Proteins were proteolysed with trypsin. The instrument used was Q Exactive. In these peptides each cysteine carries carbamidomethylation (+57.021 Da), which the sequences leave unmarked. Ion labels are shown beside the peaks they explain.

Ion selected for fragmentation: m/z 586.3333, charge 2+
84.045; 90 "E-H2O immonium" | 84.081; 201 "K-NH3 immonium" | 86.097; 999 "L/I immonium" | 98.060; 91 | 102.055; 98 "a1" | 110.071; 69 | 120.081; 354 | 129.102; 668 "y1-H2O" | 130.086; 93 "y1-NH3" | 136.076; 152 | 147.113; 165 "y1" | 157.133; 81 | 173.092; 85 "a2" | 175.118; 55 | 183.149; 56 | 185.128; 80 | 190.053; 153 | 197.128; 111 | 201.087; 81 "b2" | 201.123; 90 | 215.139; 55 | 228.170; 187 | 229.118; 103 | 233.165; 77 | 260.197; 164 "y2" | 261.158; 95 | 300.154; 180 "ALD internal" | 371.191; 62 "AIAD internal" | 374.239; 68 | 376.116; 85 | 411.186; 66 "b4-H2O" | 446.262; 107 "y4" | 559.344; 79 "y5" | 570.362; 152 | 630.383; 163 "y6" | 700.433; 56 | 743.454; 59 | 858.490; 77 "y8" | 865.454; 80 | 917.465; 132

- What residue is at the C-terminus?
  The residue is lysine (K).

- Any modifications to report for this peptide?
  Nope.

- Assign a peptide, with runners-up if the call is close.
  EALDLAIADIK
Probability: 99%
Close rivals: none